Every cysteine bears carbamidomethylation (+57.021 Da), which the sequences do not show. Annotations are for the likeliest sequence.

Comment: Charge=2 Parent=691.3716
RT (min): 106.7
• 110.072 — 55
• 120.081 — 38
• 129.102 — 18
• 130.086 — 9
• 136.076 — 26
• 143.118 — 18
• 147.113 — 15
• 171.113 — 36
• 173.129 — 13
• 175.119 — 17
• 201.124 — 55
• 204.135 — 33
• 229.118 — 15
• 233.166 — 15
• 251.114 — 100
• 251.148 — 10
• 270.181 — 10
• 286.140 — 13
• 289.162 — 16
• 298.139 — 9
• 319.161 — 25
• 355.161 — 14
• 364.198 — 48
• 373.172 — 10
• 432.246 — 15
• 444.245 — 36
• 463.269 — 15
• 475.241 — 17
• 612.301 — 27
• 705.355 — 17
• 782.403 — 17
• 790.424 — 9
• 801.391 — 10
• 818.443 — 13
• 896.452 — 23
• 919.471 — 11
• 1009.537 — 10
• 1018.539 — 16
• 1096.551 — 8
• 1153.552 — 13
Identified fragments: 110.072 [imm H], 129.102 [y1-H2O], 130.086 [y1-NH3], 147.113 [y1], 173.129 [internal SI-CO], 201.124 [internal SI], 204.135 [y2], 229.118 [internal VE], 251.114 [b2], 251.148 [internal HL], 286.140 [internal VEG], 319.161 [y3], 364.198 [b3], 432.246 [y4], 463.269 [b4], 790.424 [y8], 919.471 [y9], 1018.539 [y10]
Rank 1: [Acetyl]-AHLVEGTSIIDGK (confident, 99%)
PTMs: acetylation on the N-terminus
Elemental formula: C60H100N16O21
Calculated mass: 1380.7249 Da
Precursor error: +2.7 ppm
Bond coverage: 8 of 12
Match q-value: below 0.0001
Protein match: Protein unc-112 (unc-112, Q18685)
Species: Caenorhabditis elegans
Order taken from the database: A1-H2, G6-I9

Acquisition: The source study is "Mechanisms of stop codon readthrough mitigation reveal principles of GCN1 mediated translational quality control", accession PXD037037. Species in the dataset: Caenorhabditis elegans and Homo sapiens. The digest was prepared with trypsin. Run on Q Exactive HF, fragmented with HCD.